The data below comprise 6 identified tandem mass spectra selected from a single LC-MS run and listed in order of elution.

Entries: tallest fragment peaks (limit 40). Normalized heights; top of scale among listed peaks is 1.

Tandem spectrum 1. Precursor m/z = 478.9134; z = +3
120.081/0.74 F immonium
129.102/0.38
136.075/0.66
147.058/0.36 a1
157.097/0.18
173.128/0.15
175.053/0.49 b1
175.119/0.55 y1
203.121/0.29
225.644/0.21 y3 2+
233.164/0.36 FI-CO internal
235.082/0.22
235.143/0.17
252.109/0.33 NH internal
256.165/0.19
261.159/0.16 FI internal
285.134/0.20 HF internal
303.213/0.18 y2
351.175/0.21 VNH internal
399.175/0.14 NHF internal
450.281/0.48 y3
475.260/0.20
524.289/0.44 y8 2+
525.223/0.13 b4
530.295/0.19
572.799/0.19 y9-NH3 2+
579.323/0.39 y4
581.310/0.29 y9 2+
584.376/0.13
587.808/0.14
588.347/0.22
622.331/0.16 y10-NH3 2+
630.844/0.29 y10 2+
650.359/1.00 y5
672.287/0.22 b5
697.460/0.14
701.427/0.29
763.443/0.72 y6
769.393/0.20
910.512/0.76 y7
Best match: [Carbamyl]-MVNHFIAEFKR (confidence 0.99)

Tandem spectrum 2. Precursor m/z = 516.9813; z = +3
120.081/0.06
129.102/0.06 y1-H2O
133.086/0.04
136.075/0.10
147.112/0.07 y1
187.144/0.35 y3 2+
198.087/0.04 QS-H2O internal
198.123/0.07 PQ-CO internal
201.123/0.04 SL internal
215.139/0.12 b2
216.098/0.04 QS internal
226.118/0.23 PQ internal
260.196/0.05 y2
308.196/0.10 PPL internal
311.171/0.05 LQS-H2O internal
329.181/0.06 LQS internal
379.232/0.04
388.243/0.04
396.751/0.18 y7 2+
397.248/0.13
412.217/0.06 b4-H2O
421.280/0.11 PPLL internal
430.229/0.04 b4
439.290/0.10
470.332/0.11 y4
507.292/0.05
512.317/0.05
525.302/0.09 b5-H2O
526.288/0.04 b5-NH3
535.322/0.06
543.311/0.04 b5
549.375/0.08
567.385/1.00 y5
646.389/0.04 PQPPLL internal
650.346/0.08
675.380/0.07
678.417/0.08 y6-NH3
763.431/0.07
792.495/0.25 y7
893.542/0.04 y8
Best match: TLQSLLTPQPPLLK (confidence 0.99)

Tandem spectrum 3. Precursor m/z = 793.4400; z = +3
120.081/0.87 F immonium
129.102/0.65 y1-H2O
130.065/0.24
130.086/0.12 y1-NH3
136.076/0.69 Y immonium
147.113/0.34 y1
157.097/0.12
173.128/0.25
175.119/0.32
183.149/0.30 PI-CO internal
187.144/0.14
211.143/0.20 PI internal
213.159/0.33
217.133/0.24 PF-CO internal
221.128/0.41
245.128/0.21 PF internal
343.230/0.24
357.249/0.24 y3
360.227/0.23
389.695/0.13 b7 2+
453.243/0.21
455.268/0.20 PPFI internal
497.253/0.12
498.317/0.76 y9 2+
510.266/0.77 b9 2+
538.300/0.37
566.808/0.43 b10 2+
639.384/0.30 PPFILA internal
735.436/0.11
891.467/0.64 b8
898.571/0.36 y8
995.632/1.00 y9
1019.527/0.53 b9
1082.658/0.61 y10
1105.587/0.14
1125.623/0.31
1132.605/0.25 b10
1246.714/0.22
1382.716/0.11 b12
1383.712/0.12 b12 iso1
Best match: NPERPSPIQLYSPPFILAPIK isolated at M+1 (confidence 0.90)

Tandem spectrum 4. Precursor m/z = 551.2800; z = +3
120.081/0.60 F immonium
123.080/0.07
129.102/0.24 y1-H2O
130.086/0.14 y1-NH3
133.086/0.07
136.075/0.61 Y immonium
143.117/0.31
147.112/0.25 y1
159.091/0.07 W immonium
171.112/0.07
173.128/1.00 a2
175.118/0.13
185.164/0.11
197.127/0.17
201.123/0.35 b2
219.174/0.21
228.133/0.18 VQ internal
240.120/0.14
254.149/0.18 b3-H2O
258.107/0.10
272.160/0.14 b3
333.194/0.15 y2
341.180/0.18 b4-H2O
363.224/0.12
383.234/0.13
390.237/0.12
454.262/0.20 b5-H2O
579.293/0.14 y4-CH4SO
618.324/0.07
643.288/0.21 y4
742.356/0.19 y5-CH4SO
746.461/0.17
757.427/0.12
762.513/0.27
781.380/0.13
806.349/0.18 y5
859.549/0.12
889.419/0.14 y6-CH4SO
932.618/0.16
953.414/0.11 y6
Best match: SLASIVQFYYM[Oxidation]WK (confidence 0.90)

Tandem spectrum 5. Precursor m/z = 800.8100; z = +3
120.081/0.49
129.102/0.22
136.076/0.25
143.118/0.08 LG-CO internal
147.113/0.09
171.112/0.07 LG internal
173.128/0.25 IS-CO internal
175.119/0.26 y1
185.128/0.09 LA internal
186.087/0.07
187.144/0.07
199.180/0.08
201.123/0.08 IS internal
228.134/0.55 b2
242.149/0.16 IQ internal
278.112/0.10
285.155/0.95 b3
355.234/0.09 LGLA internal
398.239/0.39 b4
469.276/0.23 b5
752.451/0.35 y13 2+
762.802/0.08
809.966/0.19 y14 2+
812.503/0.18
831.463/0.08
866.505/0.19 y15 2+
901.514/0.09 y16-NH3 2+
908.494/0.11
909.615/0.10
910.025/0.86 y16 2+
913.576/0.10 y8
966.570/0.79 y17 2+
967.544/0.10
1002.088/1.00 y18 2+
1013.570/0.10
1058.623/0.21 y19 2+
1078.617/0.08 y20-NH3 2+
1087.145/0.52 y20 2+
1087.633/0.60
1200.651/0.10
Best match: [Carbamyl]-ALGLAISLDRPHTVLTVIQAIR (confidence 0.90)

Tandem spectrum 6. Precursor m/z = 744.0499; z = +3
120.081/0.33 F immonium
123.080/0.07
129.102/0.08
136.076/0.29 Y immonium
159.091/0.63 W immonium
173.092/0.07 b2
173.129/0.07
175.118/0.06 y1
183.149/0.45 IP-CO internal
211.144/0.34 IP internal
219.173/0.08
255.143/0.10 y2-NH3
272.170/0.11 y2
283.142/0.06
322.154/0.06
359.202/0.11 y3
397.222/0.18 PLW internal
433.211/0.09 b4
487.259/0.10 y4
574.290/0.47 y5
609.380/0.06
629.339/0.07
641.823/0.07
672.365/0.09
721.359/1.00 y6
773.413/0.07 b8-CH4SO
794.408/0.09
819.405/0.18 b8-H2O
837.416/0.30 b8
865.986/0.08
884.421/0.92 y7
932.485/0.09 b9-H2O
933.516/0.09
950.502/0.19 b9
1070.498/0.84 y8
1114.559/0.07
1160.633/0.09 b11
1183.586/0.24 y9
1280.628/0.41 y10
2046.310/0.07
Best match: TALM[Oxidation]SLFGIPLWYFSQSPR (confidence 0.99)

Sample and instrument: The sample comes from Homo sapiens. Recorded for this sample: run type: fraction series; strain: HEK293; material: cells; dose: 1 mg peptide; fraction: 06. enzyme=trypsin. Fragmentation technique: HCD.